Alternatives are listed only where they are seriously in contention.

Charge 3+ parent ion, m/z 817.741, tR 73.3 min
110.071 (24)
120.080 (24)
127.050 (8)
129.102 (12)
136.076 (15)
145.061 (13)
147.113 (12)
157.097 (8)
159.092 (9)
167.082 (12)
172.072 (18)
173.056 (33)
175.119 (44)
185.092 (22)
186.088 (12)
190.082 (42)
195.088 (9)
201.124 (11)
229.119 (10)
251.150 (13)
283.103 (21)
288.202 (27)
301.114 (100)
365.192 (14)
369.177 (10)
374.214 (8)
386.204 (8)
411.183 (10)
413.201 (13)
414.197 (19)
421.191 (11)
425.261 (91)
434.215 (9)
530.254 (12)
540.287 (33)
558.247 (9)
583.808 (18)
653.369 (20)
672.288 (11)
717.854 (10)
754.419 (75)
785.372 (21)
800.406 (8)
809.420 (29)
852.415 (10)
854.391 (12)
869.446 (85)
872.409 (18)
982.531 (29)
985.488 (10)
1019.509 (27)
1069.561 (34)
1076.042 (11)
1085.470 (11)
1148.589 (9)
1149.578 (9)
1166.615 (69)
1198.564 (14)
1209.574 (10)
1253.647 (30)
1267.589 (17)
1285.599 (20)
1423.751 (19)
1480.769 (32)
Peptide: DGQIFC(+57.02)LHGGLSPSIDTLDHIR
Confidence in the match: very high
Molecular formula: C106H167N31O34S; Calculated mass: 2450.2012 Da; Intensity explained: 82%; Residues whose order the peaks leave open: D1-G2, F5-L7
Assignments:
110.071 (24) "H immonium"
120.080 (24) "F immonium"
127.050 (8) "unknown"
129.102 (12) "unknown"
136.076 (15) "unknown"
145.061 (13) "a2+"
147.113 (12) "unknown"
157.097 (8) "internal-SP-CO"
159.092 (9) "unknown"
167.082 (12) "internal-SP-H2O"
172.072 (18) "unknown"
173.056 (33) "b2+"
175.119 (44) "y1+"
185.092 (22) "internal-SP"
186.088 (12) "internal-GQ"
190.082 (42) "unknown"
195.088 (9) "internal-HG"
201.124 (11) "internal-LS"
229.119 (10) "internal-ID"
251.150 (13) "internal-LH"
283.103 (21) "b3-H2O+"
288.202 (27) "y2+"
301.114 (100) "b3+"
365.192 (14) "internal-LHGG"
369.177 (10) "unknown"
374.214 (8) "unknown"
386.204 (8) "a4+"
411.183 (10) "internal-C(+57.02)LH"
413.201 (13) "internal-PSID"
414.197 (19) "b4+"
421.191 (11) "internal-IFC(+57.02)"
425.261 (91) "y3+"
434.215 (9) "unknown"
530.254 (12) "unknown"
540.287 (33) "y4+"
558.247 (9) "internal-FC(+57.02)LH"
583.808 (18) "y10++"
653.369 (20) "y5+"
672.288 (11) "unknown"
717.854 (10) "unknown"
754.419 (75) "y6+"
785.372 (21) "unknown"
800.406 (8) "y15-H2O++"
809.420 (29) "y15++"
852.415 (10) "y7-NH3+"
854.391 (12) "unknown"
869.446 (85) "y7+"
872.409 (18) "unknown"
982.531 (29) "y8+"
985.488 (10) "unknown"
1019.509 (27) "y18++"
1069.561 (34) "y9+"
1076.042 (11) "y19++"
1085.470 (11) "b10+"
1148.589 (9) "unknown"
1149.578 (9) "y10-NH3+"
1166.615 (69) "y10+"
1198.564 (14) "b11+"
1209.574 (10) "unknown"
1253.647 (30) "y11+"
1267.589 (17) "b12-H2O+"
1285.599 (20) "b12+"
1423.751 (19) "y13+"
1480.769 (32) "y14+"

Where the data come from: The biological source of the sample is Homo sapiens. Experimental condition: clinical group: histologically normal; time: adult; material: B cells; extract: basic reversed-phase peptide fractionation; method: basic reversed-phase fractionation, LTQ Orbitrap Elite; fraction: 19. Which fragmentation method? HCD.